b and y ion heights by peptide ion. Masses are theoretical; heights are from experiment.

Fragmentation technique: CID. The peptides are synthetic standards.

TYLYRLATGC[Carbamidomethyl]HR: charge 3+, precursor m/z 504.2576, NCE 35
175.119 / 0.01 = y1
236.608 / 0.01 = y3(2+)
265.118 / 0.12 = b2
265.119 / 0.12 = y4(2+)
312.178 / 0.01 = y2
315.642 / 0.02 = y5(2+)
349.187 / 0.01 = b5(2+)
351.161 / 0.01 = y6(2+)
378.202 / 0.02 = b3
405.729 / 0.01 = b6(2+)
407.703 / 0.01 = y7(2+)
441.248 / 0.02 = b7(2+)
472.209 / 0.04 = y3
485.754 / 0.06 = y8(2+)
491.771 / 0.01 = b8(2+)
520.282 / 0.01 = b9(2+)
529.230 / 0.03 = y4
541.266 / 0.01 = b4
567.285 / 0.19 = y9(2+)
600.298 / 0.01 = b10(2+)
623.827 / 1.00 = y10(2+)
630.278 / 0.05 = y5
697.367 / 0.01 = b5
701.315 / 0.01 = y6
705.359 / 0.06 = y11(2+)
810.451 / 0.01 = b6
814.399 / 0.01 = y7
881.488 / 0.01 = b7
982.536 / 0.01 = b8

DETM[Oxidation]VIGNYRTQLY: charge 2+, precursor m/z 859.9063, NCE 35
245.077 / 0.01 = b2
295.165 / 0.04 = y2
346.124 / 0.01 = b3
423.224 / 0.01 = y3
479.243 / 0.01 = y7(2+)
493.160 / 0.05 = b4
524.271 / 0.05 = y4
564.296 / 0.03 = y9(2+)
592.228 / 0.19 = b5
598.274 / 0.01 = b10(2+)
648.798 / 0.02 = b11(2+)
680.373 / 0.24 = y5
687.348 / 0.17 = y11(2+)
705.312 / 0.29 = b6
712.827 / 0.28 = b12(2+)
737.872 / 0.14 = y12(2+)
762.334 / 0.06 = b7
769.369 / 1.00 = b13(2+)
802.393 / 0.02 = y13(2+)
843.436 / 0.17 = y6
876.377 / 0.04 = b8
957.479 / 0.12 = y7
1014.500 / 0.80 = y8
1039.440 / 0.12 = b9
1127.584 / 0.35 = y9
1195.541 / 0.19 = b10
1226.653 / 0.08 = y10
1296.589 / 0.06 = b11
1373.688 / 0.01 = y11
1424.647 / 0.13 = b12
1474.736 / 0.01 = y12
1537.732 / 0.01 = b13

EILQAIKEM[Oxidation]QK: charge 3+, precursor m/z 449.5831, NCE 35
147.113 / 0.01 = y1
211.607 / 0.01 = y3(2+)
243.134 / 0.01 = b2
275.171 / 0.01 = y2
276.128 / 0.01 = y4(2+)
340.176 / 0.28 = y5(2+)
356.218 / 0.01 = b3
396.718 / 0.14 = y6(2+)
398.750 / 0.01 = b7(2+)
422.207 / 0.03 = y3
432.236 / 1.00 = y7(2+)
463.271 / 0.01 = b8(2+)
496.266 / 0.82 = y8(2+)
551.249 / 0.05 = y4
552.808 / 0.36 = y9(2+)
609.350 / 0.01 = y10(2+)
668.398 / 0.01 = b6
679.344 / 0.01 = y5

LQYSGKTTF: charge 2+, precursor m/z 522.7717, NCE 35
166.086 / 0.04 = y1
242.150 / 0.42 = b2
267.134 / 0.02 = y2
277.153 / 0.01 = y5(2+)
320.669 / 0.01 = y6(2+)
339.184 / 0.01 = b6(2+)
368.182 / 0.01 = y3
402.200 / 0.01 = y7(2+)
405.213 / 0.11 = b3
440.232 / 0.04 = b8(2+)
466.230 / 0.04 = y8(2+)
492.245 / 0.05 = b4
496.277 / 0.02 = y4
549.267 / 0.01 = b5
553.298 / 0.08 = y5
640.330 / 0.21 = y6
677.362 / 0.02 = b6
778.409 / 0.03 = b7
803.393 / 1.00 = y7
879.457 / 0.09 = b8
931.452 / 0.01 = y8

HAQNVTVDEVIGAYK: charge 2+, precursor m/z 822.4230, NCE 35
310.176 / 0.12 = y2
337.162 / 0.04 = b3
375.698 / 0.01 = b7(2+)
381.213 / 0.04 = y3
390.219 / 0.01 = y7(2+)
433.212 / 0.02 = b8(2+)
438.235 / 0.27 = y4
447.732 / 0.01 = y8(2+)
451.205 / 0.08 = b4
497.733 / 0.03 = b9(2+)
547.267 / 0.08 = b10(2+)
547.790 / 0.08 = y10(2+)
550.273 / 0.40 = b5
551.319 / 0.30 = y5
597.324 / 0.01 = y11(2+)
603.809 / 0.03 = b11(2+)
632.320 / 0.06 = b12(2+)
650.387 / 0.11 = y6
651.321 / 0.13 = b6
654.346 / 0.01 = y12(2+)
667.839 / 0.04 = b13(2+)
718.375 / 0.03 = y13(2+)
749.370 / 0.03 = b14(2+)
750.389 / 0.18 = b7
753.894 / 0.02 = y14(2+)
779.430 / 0.34 = y7
865.416 / 0.23 = b8
894.457 / 0.31 = y8
993.525 / 0.20 = y9
994.459 / 0.25 = b9
1093.527 / 0.24 = b10
1094.573 / 1.00 = y10
1193.641 / 0.20 = y11
1206.611 / 0.22 = b11
1263.633 / 0.05 = b12
1307.684 / 0.36 = y12
1334.670 / 0.19 = b13
1435.743 / 0.46 = y13
1497.733 / 0.07 = b14
1506.780 / 0.13 = y14